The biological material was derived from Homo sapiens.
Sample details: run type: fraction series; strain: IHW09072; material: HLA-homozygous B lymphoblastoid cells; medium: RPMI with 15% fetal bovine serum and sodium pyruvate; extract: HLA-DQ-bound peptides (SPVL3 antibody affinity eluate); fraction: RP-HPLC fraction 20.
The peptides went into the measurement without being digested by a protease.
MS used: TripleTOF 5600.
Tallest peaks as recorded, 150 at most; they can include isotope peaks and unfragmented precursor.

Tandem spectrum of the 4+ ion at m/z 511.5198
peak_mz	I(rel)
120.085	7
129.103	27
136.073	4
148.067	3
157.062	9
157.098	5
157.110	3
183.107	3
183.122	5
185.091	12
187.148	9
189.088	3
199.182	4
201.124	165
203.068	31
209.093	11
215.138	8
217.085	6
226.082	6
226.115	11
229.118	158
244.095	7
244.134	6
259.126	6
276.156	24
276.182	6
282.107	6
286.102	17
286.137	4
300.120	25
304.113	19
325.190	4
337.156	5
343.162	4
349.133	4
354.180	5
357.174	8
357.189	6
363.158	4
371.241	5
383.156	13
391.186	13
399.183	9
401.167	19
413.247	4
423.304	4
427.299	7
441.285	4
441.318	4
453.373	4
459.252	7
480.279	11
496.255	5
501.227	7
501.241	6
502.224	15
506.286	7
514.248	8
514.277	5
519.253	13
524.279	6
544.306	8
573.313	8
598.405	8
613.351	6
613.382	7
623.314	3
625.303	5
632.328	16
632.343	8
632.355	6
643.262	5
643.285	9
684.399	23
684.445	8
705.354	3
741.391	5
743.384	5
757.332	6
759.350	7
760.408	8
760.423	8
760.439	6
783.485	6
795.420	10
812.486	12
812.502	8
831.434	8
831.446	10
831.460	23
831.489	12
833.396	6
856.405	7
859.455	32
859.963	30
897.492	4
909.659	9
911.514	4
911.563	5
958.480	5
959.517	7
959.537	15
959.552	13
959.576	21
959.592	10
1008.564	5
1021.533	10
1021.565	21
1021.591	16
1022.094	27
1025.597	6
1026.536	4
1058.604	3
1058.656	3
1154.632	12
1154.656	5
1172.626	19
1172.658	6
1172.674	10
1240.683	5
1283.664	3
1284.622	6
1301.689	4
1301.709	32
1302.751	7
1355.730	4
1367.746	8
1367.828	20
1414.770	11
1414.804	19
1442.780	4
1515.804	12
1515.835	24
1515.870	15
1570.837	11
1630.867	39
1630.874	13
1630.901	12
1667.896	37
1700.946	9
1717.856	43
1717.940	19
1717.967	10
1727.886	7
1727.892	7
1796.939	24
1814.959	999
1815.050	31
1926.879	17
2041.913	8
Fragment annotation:
157.10,int PS-CO
185.09,int PS
187.15,int TI-CO
189.09,int DT-CO
201.12,a2
203.07,int SD
215.14,int TI
217.09,int DT
226.08,int EN-H2O
229.12,b2
244.10,int EN
244.13,int DK
259.13,y2-NH3
276.16,y2
282.11,int PSD-H2O
286.10,int SDT-H2O
300.12,int PSD
304.11,int SDT
343.16,int ENV
357.17,int IEN
391.19,y3
401.17,int PSDT
413.25,int NVKA
427.30,int VKAK
441.29,int AKIQ
441.32,int KAKI
480.28,y8^2
501.23,y4-H2O
502.22,y4-NH3
514.25,int PSDTI
519.25,y4
544.31,y14^3
573.31,y15^3
632.33,y5
743.38,y6-NH3
760.42,y6
831.46,y7
859.46,y15^2
859.96,y15^2+i
959.55,y8
1058.60,y9
1154.63,y10-H2O
1172.67,y10
1283.66,b12
1301.71,y11
1414.80,y12
1515.84,y13
1630.87,y14
1796.94,y16-H2O
1814.96,y16
ID: VEPSDTIENVKAKIQDKE
Confidence: 99%
PTMs: none; Intensity explained: 68%; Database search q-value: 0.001; Residues the ladder does not order: V1-E2, K17-E18